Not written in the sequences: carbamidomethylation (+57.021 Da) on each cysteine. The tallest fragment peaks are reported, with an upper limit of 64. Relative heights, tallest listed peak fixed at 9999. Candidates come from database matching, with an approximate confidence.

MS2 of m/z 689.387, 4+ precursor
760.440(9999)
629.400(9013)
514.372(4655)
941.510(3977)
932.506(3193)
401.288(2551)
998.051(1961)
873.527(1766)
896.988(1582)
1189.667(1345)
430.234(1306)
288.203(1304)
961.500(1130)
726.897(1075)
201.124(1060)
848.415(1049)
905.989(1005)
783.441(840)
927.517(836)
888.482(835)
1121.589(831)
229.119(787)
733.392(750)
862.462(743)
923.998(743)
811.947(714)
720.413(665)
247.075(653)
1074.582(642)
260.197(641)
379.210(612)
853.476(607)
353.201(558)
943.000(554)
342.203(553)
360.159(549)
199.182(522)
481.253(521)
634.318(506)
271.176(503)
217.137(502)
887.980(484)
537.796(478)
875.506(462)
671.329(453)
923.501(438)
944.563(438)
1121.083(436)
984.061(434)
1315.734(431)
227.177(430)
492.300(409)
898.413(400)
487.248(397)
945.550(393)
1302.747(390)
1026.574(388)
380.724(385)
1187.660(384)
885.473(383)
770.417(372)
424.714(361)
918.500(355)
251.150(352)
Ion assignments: 288.203 = y2 +LR, 401.288 = y3 +L, 514.372 = y4 +L, 629.400 = y5 +D, 760.440 = y6 +M, 380.724 = y6++, 873.527 = y7 +I, 944.563 = y8 +A, 1189.667 = y11 +GTS, 1302.747 = y12 +I, 720.413 = y13++ +H, 487.248 = b4, 634.318 = b5 +F, 733.392 = b6 +V, 848.415 = b7 +D, 424.714 = b7++, 961.500 = b8 +L, 481.253 = b8++, 1074.582 = b9 +L, 537.796 = b9++, 1187.660 = b10 +L, 1315.734 = b11 +Q, 726.897 = b12++ +H, 783.441 = b13++ +I, 811.947 = b14++ +G, 862.462 = b15++ +T, 905.989 = b16++ +S, 941.510 = b17++ +A, 998.051 = b18++ +I, 1121.083 = b20++ +MD, 271.176 = y2-NH3, 945.550 = y17-NH3++, 853.476 = b15-H2O++, 896.988 = b16-H2O++, 932.506 = b17-H2O++, 199.182 = int. LL-CO, 201.124 = int. DL-CO, 227.177 = int. LL, 229.119 = int. DL, 247.075 = int. MD, 251.150 = int. HI, 342.203 = int. DLL, 360.159 = int. IMD, 379.210 = int. LQH, 1121.589 = b20++ isotope
Peptide call: KKDDFVDLLLQHIGTSAIMDLLLR (prob. 99%)
Modifications: none
Molecular formula: C124H208N32O36S
Share of listed intensity explained: 86%
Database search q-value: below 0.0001
Residues whose order the peaks leave open: K1-D4, L23-R24

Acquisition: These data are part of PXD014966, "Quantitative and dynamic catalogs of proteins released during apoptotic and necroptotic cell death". Organism of origin: Homo sapiens. The sample: time: 7 h; method: label-free. Proteolysis was carried out with trypsin. The spectra were recorded with HCD fragmentation.